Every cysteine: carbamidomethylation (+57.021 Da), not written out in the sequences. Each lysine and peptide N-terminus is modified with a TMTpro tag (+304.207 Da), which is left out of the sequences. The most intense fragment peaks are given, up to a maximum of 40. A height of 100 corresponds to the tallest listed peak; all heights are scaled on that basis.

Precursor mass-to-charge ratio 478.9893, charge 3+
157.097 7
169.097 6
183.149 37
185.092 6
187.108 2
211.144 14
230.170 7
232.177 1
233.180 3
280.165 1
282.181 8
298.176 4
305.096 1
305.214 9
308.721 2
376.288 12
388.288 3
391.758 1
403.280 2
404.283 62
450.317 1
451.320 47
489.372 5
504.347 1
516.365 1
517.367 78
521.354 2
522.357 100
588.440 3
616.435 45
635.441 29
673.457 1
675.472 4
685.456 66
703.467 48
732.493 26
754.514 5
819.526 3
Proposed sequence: VIVSPLAK
Estimated probability: 0.99
Modified residues: only the fixed ones; Formula: C55[13C]14H121N11[15N]4O16; Theoretical neutral mass: 1433.9467 Da; Precursor error: -0.4 ppm; Explained intensity: 95%; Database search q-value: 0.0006; Protein: Acetyltransferase component of pyruvate dehydrogenase complex (DLAT, A0A9F5ITD0); Location: 251-258; Organism: Python bivittatus; Precursor neutral mass: 1433.946 Da; Order taken from the database: none
Marked peaks: 157.097: int. SP-CO, 169.097: int. VS-H2O, 183.149: int. PL-CO, 185.092: int. SP, 187.108: int. VS, 211.144: int. PL, 280.165: int. SPL-H2O, 282.181: int. PLA, 298.176: int. SPL, 305.214: cleaved tag, 376.288: a(1), 404.283: b(1), 451.320: y(1), 489.372: a(2), 504.347: y(2)-H2O, 517.367: b(2), 522.357: y(2), 588.440: a(3), 616.435: b(3), 635.441: y(3), 675.472: a(4), 685.456: b(4)-H2O, 703.467: b(4), 732.493: y(4), 819.526: y(5)

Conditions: The sample derives from Python bivittatus. Conditions of this sample: material: heart ventricle tissue; mixed: pooled feeding timepoints (TMT multiplex). Digestion: trypsin. Source instrument: Q Exactive HF-X. The peak lists were processed by MaxQuant, which moves fragments of known charge to their 1+ m/z.